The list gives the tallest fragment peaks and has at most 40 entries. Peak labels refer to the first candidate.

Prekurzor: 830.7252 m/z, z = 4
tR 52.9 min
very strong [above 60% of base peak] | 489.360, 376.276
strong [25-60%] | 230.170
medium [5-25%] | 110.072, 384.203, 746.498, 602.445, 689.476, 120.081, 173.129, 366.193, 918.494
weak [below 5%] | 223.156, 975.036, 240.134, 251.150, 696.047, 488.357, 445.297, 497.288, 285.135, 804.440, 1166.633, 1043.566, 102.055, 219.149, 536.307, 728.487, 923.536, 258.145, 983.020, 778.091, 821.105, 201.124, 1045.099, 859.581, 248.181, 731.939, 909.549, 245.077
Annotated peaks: [(376.276, "y1 +K[TMT6plex]"), (489.360, "y2 +L"), (602.445, "y3 +I"), (689.476, "y4 +S"), (746.498, "y5 +G"), (859.581, "y6 +L"), (384.203, "b3 +VFH"), (497.288, "b4 +I"), (923.536, "b12++"), (1166.633, "b16++"), (778.091, "b16+++"), (821.105, "b17+++ +E"), (728.487, "y5-H2O"), (366.193, "b3-H2O"), (219.149, "a2"), (173.129, "internal SI-CO"), (201.124, "internal SI"), (223.156, "internal HI-CO"), (240.134, "internal LGS-H2O"), (245.077, "internal ED"), (251.150, "internal HI"), (258.145, "internal LGS"), (285.135, "internal FH"), (445.297, "internal K[TMT6plex]S"), (102.055, "E immonium"), (110.072, "H immonium"), (120.081, "F immonium"), (230.170, "intact tag")]
Proposed peptides:
#1 VFHILDK[TMT6plex]DK[TMT6plex]SGFIEEDELGSILK[TMT6plex] (prob. 90%)
Modified residues: a TMT 6/10/11-plex tag on K7, a TMT 6/10/11-plex tag on K9 and a TMT 6/10/11-plex tag on K23 | Formula: C144[13C]12H250N31[15N]3O44 | Precursor error: +1.0 ppm | Source protein: Parvalbumin alpha (Pvalb, P32848) | Residues: 47-69 | Species: Mus musculus | Precursor neutral mass: 3318.872 Da | Residues the ladder does not order: V1-H3, L5-F12, I13-D16

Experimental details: Sample origin: Mus musculus. Sample details: strain: C57BL/6 background; material: tibialis anterior muscle; health: mixed: healthy and Duchenne muscular dystrophy models; time: 16 weeks of age; multiplexed genotypes: wild type, mdx, mdx52 (3 mice each); fraction: IEF fraction 65. Cleaved with trypsin. Measured on Q Exactive (HCD).